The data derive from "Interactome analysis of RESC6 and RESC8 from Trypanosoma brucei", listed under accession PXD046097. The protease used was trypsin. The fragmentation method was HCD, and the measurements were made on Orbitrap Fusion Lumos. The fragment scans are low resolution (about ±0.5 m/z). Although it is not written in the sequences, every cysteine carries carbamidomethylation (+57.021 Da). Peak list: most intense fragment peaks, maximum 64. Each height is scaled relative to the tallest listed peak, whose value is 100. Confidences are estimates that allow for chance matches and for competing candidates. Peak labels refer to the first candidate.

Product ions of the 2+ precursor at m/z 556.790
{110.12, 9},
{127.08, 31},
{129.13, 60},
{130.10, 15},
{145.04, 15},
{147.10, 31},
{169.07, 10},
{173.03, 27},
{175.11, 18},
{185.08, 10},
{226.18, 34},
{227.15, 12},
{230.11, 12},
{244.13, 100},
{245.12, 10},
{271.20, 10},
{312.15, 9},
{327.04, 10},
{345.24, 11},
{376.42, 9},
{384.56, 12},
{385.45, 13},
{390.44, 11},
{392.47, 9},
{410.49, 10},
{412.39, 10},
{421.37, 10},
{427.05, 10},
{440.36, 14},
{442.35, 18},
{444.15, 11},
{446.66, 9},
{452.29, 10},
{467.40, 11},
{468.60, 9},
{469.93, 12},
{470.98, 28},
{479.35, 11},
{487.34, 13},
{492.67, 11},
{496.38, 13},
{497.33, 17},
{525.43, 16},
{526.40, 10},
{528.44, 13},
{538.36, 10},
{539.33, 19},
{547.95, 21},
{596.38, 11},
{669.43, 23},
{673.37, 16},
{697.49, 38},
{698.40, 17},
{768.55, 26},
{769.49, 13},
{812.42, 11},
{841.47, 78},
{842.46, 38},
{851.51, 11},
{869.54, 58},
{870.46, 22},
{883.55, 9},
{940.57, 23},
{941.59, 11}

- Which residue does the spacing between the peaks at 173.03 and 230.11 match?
  The match is glycine (G): gap 57.08, residue mass 57.02.

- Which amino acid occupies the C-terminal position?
  Lysine (K).

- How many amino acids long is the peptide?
  Residue count: 11.

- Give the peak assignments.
  y1-H2O at 129.13 | a2 at 145.04 | y1 at 147.10 | b2 at 173.03 | y2-H2O at 226.18 | b3 at 230.11 | y2 at 244.13 | b4-H2O at 327.04 | b4 at 345.24 | y4 at 440.36 | y8++ at 442.35 | y9++ at 470.98 | y10++ at 528.44 | parent-H2O++ at 547.95 | y5 at 596.38 | b7 at 673.37 | y6 at 697.49 | y6 M+1 at 698.40 | y7 at 768.55 | y7 M+1 at 769.49 | b9-H2O at 851.51 | b9 at 869.54 | b9 M+1 at 870.46 | y8 at 883.55 | y9 at 940.57 | y9 M+1 at 941.59

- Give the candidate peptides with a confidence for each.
  GDGDATRPVPK
Match probability: 99%

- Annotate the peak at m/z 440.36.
  m/z 440.36 is identified as y4, representing the last 4 residues (PVPK), charge 1+.

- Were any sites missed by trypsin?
  Missed sites: 0.

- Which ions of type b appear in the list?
  b2, b3, b4, b7 and b9.

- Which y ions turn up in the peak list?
  y1, y2, y4, y5, y6, y7, y8, y9 and y10.